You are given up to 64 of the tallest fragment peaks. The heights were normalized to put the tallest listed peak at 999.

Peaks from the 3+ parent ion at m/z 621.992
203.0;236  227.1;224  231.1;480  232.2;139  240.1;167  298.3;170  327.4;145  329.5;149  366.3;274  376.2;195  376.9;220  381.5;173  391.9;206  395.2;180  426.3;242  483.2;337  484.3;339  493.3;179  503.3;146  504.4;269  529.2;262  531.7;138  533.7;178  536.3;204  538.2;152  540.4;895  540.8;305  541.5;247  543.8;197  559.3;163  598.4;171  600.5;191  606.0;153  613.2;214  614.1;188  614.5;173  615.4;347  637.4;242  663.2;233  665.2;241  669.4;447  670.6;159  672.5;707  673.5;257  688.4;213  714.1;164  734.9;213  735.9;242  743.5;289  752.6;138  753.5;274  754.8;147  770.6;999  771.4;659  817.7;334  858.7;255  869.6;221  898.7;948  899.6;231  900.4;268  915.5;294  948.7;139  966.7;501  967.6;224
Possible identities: {"KIFDPAPEPVTEGGPPGR": "99%"}
Modifications: none; Molecular formula: C84H130N22O26; Measured neutral mass: 1862.954 Da; Termini: one end was not made by the enzyme
Fragment ions:
y(2)+ 232.2
y(4)+ 426.3
y(5)+ 483.2
y(6)+ 540.4
y(7)+ 669.4
y(8)+ 770.6
y(9)+ 869.6
y(10)+ 966.7
b(4)+ 504.4
b(6)+ 672.5
b(8)+ 898.7
b(11)++ 598.4
b(12)++ 663.2
y(7)+ 13C 670.6
b(6)+ 13C 673.5
b(8)+ 13C 899.6
y(10)+ 13C 967.6

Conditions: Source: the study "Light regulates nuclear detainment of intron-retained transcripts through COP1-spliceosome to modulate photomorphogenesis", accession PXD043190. Species of origin: Arabidopsis thaliana. The sample: genotype: DCS4 overexpression (Flag tag); treatment: immunoprecipitation bait DCS4 (Flag tag). The digest was prepared with trypsin. Setup: Orbitrap Fusion, HCD. Low-resolution MS/MS; allow 0.5 m/z on fragment masses.